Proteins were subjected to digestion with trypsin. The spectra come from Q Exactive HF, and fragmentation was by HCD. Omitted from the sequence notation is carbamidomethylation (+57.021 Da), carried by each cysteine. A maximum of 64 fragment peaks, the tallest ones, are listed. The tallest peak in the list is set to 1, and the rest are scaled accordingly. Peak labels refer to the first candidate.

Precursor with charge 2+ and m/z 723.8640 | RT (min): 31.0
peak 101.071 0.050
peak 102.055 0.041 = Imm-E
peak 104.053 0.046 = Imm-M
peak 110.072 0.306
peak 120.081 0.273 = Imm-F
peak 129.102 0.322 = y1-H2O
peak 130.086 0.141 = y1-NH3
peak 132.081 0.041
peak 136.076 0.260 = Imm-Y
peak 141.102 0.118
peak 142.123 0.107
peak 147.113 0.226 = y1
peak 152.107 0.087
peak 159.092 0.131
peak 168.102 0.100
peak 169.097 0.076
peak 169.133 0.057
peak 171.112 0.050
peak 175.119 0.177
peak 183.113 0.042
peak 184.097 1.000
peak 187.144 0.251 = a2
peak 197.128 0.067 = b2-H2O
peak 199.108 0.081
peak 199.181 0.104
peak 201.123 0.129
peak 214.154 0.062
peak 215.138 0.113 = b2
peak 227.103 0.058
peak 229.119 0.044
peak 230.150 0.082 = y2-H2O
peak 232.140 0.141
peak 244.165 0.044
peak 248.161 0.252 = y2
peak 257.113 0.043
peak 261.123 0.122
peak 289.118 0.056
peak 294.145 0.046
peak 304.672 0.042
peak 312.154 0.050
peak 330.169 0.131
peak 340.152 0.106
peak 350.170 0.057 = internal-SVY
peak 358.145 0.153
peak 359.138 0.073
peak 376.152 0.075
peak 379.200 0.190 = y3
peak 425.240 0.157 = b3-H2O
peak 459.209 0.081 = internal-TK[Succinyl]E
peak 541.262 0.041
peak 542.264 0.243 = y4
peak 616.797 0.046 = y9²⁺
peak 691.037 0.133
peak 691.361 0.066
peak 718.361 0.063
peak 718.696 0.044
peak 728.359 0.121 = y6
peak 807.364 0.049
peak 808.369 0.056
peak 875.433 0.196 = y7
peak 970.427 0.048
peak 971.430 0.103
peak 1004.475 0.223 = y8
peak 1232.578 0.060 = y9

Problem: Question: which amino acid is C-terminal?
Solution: K, lysine.

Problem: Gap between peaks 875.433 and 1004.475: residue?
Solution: Taking the difference yields 129.042, in agreement with glutamate (E), residue mass 129.043.

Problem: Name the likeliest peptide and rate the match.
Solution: LTK[Succinyl]EFSVYMTK
How sure: 0.99

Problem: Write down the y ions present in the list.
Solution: y1, y2, y3, y4, y6, y7, y8 and y9.

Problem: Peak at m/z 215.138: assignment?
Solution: Ion b2 is the peak at m/z 215.138: the first 2 residues (LT), charge 1+.

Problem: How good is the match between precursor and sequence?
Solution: The deviation from the calculated m/z of 723.8629 is +1.5 ppm.

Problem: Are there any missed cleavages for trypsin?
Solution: No missed sites.